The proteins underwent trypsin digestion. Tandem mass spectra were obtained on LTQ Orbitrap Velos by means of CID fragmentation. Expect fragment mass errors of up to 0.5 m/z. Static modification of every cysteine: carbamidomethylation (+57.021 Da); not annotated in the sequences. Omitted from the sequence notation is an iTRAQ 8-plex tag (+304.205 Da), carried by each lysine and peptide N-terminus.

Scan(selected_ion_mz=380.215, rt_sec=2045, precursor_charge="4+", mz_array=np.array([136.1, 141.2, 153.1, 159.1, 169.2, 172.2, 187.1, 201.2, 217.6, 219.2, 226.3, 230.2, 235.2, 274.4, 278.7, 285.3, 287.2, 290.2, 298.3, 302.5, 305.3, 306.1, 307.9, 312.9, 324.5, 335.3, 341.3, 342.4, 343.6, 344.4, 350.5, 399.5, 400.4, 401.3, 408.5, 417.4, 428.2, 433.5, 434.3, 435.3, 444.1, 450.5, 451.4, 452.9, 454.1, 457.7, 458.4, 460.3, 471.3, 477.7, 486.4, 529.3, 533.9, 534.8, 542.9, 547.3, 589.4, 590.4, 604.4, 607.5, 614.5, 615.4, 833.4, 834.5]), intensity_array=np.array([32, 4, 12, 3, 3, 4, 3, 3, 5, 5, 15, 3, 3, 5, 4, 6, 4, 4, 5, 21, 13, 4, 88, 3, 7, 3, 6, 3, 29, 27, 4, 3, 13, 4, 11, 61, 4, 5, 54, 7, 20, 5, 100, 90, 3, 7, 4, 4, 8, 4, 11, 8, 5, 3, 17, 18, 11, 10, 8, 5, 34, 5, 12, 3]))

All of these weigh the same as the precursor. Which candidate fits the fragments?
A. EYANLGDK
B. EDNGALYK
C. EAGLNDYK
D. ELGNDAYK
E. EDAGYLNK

Which one? D, ELGNDAYK.

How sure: 99%
Fragment annotation:
136.1 → Y immonium
226.3 → y1++
307.9 → y2++
343.6 → y3++
408.5 → b5-H2O++
417.4 → b5++
434.3 → b1
435.3 → b1 M+1
451.4 → y1
452.9 → b6++
486.4 → y6++
542.9 → y7++
547.3 → b2
604.4 → b3
614.5 → y2
615.4 → y2 M+1
833.4 → b5
834.5 → b5 M+1